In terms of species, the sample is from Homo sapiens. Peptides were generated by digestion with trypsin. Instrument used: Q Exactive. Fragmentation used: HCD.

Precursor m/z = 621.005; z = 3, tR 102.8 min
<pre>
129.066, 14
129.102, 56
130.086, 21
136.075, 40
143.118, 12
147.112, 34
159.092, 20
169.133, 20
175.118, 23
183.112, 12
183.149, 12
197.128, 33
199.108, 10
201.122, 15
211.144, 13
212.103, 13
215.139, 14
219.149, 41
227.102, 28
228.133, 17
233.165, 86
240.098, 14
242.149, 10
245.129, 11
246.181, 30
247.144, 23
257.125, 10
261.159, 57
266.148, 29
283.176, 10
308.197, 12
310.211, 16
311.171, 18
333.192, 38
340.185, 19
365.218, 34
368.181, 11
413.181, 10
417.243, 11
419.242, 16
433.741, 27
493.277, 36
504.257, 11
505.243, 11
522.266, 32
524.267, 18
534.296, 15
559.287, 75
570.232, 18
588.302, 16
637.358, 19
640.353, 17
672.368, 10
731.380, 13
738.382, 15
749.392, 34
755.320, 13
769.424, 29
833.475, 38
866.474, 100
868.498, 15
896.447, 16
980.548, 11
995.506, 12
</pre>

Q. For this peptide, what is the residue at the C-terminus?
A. K (lysine).

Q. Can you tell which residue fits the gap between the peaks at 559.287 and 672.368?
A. A gap of 113.081 fits leucine or isoleucine (L/I), residue mass 113.084.

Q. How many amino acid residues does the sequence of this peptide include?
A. Its length is 16 residues.

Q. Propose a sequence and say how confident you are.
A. QQPPAVQFVPPLPEWK
Estimated confidence: confident

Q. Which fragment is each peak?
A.
866.474 y7
559.287 y4
129.102 y1-H2O
333.192 y2
493.277 internal PPAVQ
365.218 internal PPAV
147.112 y1
749.392 b7
522.266 b5
266.148 internal PPA
769.424 y6
433.741 y7^2
130.086 y1-NH3
159.092 imm. W
340.185 internal LPE
240.098 b2-NH3
731.380 b7-H2O
308.197 internal PPL
504.257 b5-H2O
505.243 b5-NH3
672.368 y5
413.181 internal PEW
257.125 b2
Likely co-fragmented peptide: LFFPVIYDVK, charge 2, m/z 620.85; its peaks: y2 246.181, b2 261.159, y4 524.267, y5 637.358, y7 833.475, y8 980.548